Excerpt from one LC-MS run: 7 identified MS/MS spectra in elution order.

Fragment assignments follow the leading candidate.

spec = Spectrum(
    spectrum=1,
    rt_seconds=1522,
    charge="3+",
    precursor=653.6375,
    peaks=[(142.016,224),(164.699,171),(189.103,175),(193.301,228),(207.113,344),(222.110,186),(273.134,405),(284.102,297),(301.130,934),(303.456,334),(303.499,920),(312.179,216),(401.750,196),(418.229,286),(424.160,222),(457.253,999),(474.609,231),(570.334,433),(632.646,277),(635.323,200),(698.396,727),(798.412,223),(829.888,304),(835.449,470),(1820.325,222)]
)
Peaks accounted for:
| m/z | ion |
|---|---|
| 457.253 | y(4) |
| 570.334 | y(5) |
| 698.396 | y(6) |
| 835.449 | y(7) |
| 418.229 | y(7) 2+ |
| 829.888 | y(15) 2+ |
| 301.130 | b(2) |
| 273.134 | a(2) |
Candidate peptides:
- YHM[+15.9949]QM[+15.9949]TGATAHQLPANR (very likely)

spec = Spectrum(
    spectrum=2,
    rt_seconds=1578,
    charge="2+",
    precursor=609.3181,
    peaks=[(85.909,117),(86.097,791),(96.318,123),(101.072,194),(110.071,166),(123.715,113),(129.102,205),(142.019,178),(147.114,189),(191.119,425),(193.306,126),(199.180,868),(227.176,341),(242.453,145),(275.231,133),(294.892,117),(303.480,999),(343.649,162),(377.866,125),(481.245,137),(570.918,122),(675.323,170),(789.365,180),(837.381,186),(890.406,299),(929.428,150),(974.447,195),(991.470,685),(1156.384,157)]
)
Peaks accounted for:
| m/z | ion |
|---|---|
| 147.114 | y(1) |
| 481.245 | y(4) |
| 675.323 | y(6) |
| 789.365 | y(7) |
| 890.406 | y(8) |
| 991.470 | y(9) |
| 227.176 | b(2) |
| 129.102 | y(1)-H2O |
| 974.447 | y(9)-NH3 |
| 199.180 | a(2) |
| 86.097 | immonium L/I |
| 110.071 | immonium H |
Candidate peptides:
- LLTTNGHYNGK (near certain)

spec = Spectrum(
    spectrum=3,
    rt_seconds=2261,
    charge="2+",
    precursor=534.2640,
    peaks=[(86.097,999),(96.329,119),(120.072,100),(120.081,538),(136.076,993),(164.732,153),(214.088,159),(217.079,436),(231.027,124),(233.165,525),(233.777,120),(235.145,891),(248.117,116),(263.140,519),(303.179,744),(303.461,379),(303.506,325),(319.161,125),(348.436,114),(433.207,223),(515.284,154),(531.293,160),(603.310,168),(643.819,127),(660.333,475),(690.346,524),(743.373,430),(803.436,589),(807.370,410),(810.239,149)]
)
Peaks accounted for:
| m/z | ion |
|---|---|
| 303.179 | y(2) |
| 531.293 | y(4) |
| 660.333 | y(5) |
| 807.370 | y(6) |
| 743.373 | y(6)-CH4SO |
| 233.165 | a(2) |
| 86.097 | immonium L/I |
| 120.081 | immonium F |
Candidate peptides:
- LFM[+15.9949]EIDQR (near certain)

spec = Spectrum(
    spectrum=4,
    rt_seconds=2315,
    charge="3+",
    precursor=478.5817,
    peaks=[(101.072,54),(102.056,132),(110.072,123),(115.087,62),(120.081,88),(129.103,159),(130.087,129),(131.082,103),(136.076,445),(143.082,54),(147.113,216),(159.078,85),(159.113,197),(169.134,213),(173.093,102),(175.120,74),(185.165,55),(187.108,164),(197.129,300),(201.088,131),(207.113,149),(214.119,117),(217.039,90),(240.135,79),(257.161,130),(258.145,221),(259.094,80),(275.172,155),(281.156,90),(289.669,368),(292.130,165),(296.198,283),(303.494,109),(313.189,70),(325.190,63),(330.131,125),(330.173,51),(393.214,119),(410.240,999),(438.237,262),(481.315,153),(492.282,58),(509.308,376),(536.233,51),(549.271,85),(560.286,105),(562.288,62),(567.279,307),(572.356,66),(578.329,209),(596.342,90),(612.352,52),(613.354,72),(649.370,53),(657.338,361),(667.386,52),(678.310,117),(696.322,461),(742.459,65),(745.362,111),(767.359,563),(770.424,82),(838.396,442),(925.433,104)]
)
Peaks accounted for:
| m/z | ion |
|---|---|
| 147.113 | y(1) |
| 275.172 | y(2) |
| 438.237 | y(3) |
| 567.279 | y(4) |
| 696.322 | y(5) |
| 767.359 | y(6) |
| 838.396 | y(7) |
| 925.433 | y(8) |
| 197.129 | b(2) |
| 296.198 | b(3) |
| 410.240 | b(4) |
| 509.308 | b(5) |
| 596.342 | b(6) |
| 667.386 | b(7) |
| 129.103 | y(1)-H2O |
| 130.087 | y(1)-NH3 |
| 257.161 | y(2)-H2O |
| 258.145 | y(2)-NH3 |
| 549.271 | y(4)-H2O |
| 678.310 | y(5)-H2O |
| 393.214 | b(4)-NH3 |
| 492.282 | b(5)-NH3 |
| 578.329 | b(6)-H2O |
| 649.370 | b(7)-H2O |
| 169.134 | a(2) |
| 481.315 | a(5) |
| 115.087 | AA-CO internal |
| 131.082 | SA-CO internal |
| 143.082 | AA internal |
| 159.078 | SA internal |
| 159.113 | VS-CO internal |
| 173.093 | AE-CO internal |
| 187.108 | VS internal |
| 201.088 | AE internal |
| 214.119 | VN internal |
| 259.094 | EE internal |
| 292.130 | YQ internal |
| 313.189 | VVN internal |
| 330.131 | AEE internal |
| 101.072 | immonium Q |
| 102.056 | immonium E |
| 136.076 | immonium Y |
Candidate peptides:
- PVVNVSAAEEYQK (near certain)

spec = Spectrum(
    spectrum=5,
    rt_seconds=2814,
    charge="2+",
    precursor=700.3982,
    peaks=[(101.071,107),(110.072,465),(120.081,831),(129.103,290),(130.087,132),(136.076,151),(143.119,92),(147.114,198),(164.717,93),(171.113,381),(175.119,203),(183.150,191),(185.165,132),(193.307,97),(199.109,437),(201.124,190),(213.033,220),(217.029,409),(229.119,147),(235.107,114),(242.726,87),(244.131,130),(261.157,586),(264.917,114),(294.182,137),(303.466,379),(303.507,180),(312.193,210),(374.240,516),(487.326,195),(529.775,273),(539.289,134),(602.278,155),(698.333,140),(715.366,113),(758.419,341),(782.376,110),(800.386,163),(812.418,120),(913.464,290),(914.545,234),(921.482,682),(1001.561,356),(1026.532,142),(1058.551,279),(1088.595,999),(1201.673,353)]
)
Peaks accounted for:
| m/z | ion |
|---|---|
| 147.114 | y(1) |
| 261.157 | y(2) |
| 374.240 | y(3) |
| 487.326 | y(4) |
| 914.545 | y(8) |
| 1001.561 | y(9) |
| 1088.595 | y(10) |
| 1201.673 | y(11) |
| 199.109 | b(2) |
| 312.193 | b(3) |
| 800.386 | b(8) |
| 913.464 | b(9) |
| 129.103 | y(1)-H2O |
| 130.087 | y(1)-NH3 |
| 244.131 | y(2)-NH3 |
| 294.182 | b(3)-H2O |
| 539.289 | b(6)-H2O |
| 782.376 | b(8)-H2O |
| 171.113 | a(2) |
| 201.124 | LS internal |
Candidate peptides:
- TPLSSANELIINK (very likely)

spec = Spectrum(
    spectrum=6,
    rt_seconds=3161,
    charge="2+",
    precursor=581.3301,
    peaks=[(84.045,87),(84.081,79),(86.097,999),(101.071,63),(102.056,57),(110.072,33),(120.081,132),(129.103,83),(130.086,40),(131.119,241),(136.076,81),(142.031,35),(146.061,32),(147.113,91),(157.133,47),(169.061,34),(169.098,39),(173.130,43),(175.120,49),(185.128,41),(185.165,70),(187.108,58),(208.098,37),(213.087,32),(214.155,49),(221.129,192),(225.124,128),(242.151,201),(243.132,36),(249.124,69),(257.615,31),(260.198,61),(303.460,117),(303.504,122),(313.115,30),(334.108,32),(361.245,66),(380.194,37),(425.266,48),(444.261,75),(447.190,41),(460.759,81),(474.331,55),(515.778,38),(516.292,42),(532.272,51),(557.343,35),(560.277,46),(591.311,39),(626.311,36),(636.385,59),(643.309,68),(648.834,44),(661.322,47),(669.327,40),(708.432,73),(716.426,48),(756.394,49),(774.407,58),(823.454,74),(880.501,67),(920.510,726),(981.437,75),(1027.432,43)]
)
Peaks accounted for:
| m/z | ion |
|---|---|
| 147.113 | y(1) |
| 260.198 | y(2) |
| 361.245 | y(3) |
| 474.331 | y(4) |
| 708.432 | y(6) |
| 823.454 | y(7) |
| 920.510 | y(8) |
| 460.759 | y(8) 2+ |
| 242.151 | b(2) |
| 129.103 | y(1)-H2O |
| 130.086 | y(1)-NH3 |
| 515.778 | y(9)-H2O 2+ |
| 225.124 | b(2)-NH3 |
| 214.155 | a(2) |
| 213.087 | PD internal |
| 447.190 | PDSF internal |
| 560.277 | PDSFL internal |
| 661.322 | PDSFLT internal |
| 84.045 | immonium Q-NH3 |
| 84.081 | immonium K-NH3 |
| 86.097 | immonium L/I |
| 101.071 | immonium Q |
| 120.081 | immonium F |
Candidate peptides:
- IQPDSFLTLK (near certain)

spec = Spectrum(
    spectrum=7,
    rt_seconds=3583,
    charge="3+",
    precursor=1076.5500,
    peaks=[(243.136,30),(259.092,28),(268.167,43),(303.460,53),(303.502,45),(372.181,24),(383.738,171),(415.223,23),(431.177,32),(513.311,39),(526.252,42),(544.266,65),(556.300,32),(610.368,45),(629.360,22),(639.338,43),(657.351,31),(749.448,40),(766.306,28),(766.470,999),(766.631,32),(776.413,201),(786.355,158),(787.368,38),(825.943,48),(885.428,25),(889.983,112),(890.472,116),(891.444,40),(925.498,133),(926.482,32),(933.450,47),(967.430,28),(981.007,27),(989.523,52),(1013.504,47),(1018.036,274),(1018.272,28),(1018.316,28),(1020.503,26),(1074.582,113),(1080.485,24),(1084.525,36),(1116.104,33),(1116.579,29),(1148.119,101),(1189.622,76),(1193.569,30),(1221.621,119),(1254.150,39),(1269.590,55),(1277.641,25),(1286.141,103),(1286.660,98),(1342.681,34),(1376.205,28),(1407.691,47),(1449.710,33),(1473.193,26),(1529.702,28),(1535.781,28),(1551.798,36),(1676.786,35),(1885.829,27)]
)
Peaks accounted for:
| m/z | ion |
|---|---|
| 513.311 | y(4) |
| 766.470 | y(6) |
| 383.738 | y(6) 2+ |
| 556.300 | y(9) 2+ |
| 1551.798 | y(13) |
| 776.413 | y(13) 2+ |
| 825.943 | y(14) 2+ |
| 889.983 | y(16) 2+ |
| 925.498 | y(17) 2+ |
| 989.523 | y(18) 2+ |
| 1018.036 | y(19) 2+ |
| 1074.582 | y(20) 2+ |
| 1221.621 | y(22) 2+ |
| 1286.141 | y(23) 2+ |
| 1342.681 | y(24) 2+ |
| 415.223 | b(4) |
| 544.266 | b(5) |
| 657.351 | b(6) |
| 933.450 | b(8) |
| 1080.485 | b(9) |
| 1193.569 | b(10) |
| 1449.710 | b(13) |
| 749.448 | y(6)-NH3 |
| 981.007 | y(18)-NH3 2+ |
| 1189.622 | y(22)-CH4SO 2+ |
| 1254.150 | y(23)-CH4SO 2+ |
| 1277.641 | y(23)-NH3 2+ |
| 268.167 | b(3)-H2O |
| 526.252 | b(5)-H2O |
| 639.338 | b(6)-H2O |
| 243.136 | EL internal |
| 259.092 | EE internal |
| 431.177 | TAEE internal |
Candidate peptides:
- LTAEELEFM[+15.9949]LGQAGAVPTEITEDPRPQIR (near certain)

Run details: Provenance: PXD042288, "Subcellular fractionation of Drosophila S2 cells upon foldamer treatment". The sample derives from Drosophila melanogaster. Recorded for this sample: material: cultured cells; medium: Schneider's Drosophila medium; time: 48 h. Protease: trypsin. Recorded with HCD fragmentation (instrument: Q Exactive HF).